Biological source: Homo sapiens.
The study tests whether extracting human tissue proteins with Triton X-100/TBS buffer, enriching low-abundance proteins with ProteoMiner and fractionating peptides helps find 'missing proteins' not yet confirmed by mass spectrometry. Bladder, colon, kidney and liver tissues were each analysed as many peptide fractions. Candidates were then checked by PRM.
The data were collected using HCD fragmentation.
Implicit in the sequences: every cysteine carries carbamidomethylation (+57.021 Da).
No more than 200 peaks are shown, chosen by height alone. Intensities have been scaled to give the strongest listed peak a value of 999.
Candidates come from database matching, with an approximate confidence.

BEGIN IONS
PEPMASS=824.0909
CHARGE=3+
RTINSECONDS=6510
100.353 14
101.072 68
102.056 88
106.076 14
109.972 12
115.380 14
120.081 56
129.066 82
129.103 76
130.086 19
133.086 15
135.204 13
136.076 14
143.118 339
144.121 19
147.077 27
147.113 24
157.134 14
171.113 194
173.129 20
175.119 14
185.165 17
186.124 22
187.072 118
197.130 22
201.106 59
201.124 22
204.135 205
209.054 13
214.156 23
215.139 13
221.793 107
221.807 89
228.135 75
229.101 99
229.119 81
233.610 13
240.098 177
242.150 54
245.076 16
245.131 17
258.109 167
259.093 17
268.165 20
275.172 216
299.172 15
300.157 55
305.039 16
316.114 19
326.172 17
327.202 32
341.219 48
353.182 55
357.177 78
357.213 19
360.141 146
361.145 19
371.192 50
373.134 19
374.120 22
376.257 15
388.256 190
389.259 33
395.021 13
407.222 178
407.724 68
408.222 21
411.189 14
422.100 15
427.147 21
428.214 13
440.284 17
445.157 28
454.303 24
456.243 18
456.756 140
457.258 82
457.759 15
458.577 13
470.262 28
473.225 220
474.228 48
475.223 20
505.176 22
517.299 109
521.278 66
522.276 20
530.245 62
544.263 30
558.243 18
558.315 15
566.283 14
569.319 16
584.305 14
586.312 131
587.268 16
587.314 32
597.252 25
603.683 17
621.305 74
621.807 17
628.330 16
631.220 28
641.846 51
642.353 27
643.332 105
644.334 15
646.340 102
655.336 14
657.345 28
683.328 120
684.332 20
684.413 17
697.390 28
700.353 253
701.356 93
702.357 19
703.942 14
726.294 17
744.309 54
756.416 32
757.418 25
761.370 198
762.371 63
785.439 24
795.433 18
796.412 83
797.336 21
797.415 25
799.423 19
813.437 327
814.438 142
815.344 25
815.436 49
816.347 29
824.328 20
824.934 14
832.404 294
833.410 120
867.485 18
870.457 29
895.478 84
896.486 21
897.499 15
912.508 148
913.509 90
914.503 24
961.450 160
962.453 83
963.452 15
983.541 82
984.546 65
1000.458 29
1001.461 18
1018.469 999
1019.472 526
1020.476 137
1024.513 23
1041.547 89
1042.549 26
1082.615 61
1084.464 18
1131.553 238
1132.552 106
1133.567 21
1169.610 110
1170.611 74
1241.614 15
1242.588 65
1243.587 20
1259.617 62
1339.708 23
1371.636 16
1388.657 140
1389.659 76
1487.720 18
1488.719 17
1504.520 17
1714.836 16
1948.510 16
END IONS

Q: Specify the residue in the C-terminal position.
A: Lysine (K)

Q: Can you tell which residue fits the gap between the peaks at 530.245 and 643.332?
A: The gap amounts to 113.087; the matching residue is leucine or isoleucine (L/I) at residue mass 113.084.

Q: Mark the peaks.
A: 147.113 = y1+ +K | 204.135 = y2+ +G | 275.172 = y3+ +A | 388.256 = y4+ +L | 517.299 = y5+ +E | 646.340 = y6+ +E | 761.370 = y7+ +D | 832.404 = y8+ +A | 961.450 = y9+ +E | 1018.469 = y10+ +G | 1131.553 = y11+ +L | 566.283 = y11++ | 1259.617 = y12+ +Q | 1388.657 = y13+ +E | 1487.720 = y14+ +V | 1714.836 = y16+ +NL | 171.113 = b2+ +AV | 268.165 = b3+ +P | 530.245 = b5+ +MM | 643.332 = b6+ +L | 756.416 = b7+ +L | 870.457 = b8+ +N | 983.541 = b9+ +L | 1082.615 = b10+ +V | 1339.708 = b12+ +EQ | 129.103 = y1-H2O+ | 130.086 = y1-NH3+ | 186.124 = y2-H2O+ | 628.330 = y6-H2O+ | 1000.458 = y10-H2O+ | 1241.614 = y12-H2O+ | 1242.588 = y12-NH3+ | 621.305 = y12-H2O++ | 1371.636 = y13-NH3+ | 143.118 = a2+ | 129.066 = int AG | 187.072 = int GE | 197.130 = int VP | 201.106 = int PM-CO | 201.124 = int VE-CO | 214.156 = int QL-CO | 228.135 = int LN | 229.101 = int PM | 229.119 = int VE | 240.098 = int EQ-H2O | 242.150 = int QL | 245.076 = int DE | 245.131 = int ML | 258.109 = int EQ | 259.093 = int EE | 299.172 = int QLG | 300.157 = int LGE | 316.114 = int EAD | 327.202 = int NLV | 341.219 = int LLN | 353.182 = int EQL-H2O | 357.177 = int VEQ | 360.141 = int PMM | 371.192 = int EQL | 373.134 = int GEAD | 374.120 = int DEE | 428.214 = int EQLG | 440.284 = int LNLV | 445.157 = int EADE | 454.303 = int LLNL | 456.243 = int NLVE | 470.262 = int LVEQ | 473.225 = int PMML | 586.312 = int PMMLL | 700.353 = int PMMLLN | 101.072 = imm. Q | 102.056 = imm. E | 144.121 = a2+ isotope | 361.145 = int PMM isotope | 389.259 = y4+ isotope | 474.228 = int PMML isotope | 587.314 = int PMMLL isotope | 621.807 = y12-H2O++ isotope | 644.334 = b6+ isotope | 701.356 = int PMMLLN isotope | 702.357 = int PMMLLN 2nd isotope | 757.418 = b7+ isotope | 762.371 = y7+ isotope | 833.410 = y8+ isotope | 962.453 = y9+ isotope | 963.452 = y9+ 2nd isotope | 984.546 = b9+ isotope | 1001.461 = y10-H2O+ isotope | 1019.472 = y10+ isotope | 1020.476 = y10+ 2nd isotope | 1132.552 = y11+ isotope | 1243.587 = y12-NH3+ isotope | 1389.659 = y13+ isotope | 1488.719 = y14+ isotope

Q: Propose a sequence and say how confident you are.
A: {"AVPMMLLNLVEQLGEADEELAGK": 0.99}

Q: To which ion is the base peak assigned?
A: Ion y10+ is the peak at m/z 1018.469: the last 10 residues (GEADEELAGK), charge 1+.

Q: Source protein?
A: N-acylglucosamine 2-epimerase (RENBP, P51606), residues 190 to 212.

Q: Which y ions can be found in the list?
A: y1, y2, y3, y4, y5, y6, y7, y8, y9, y10, y11, y12, y13, y14 and y16.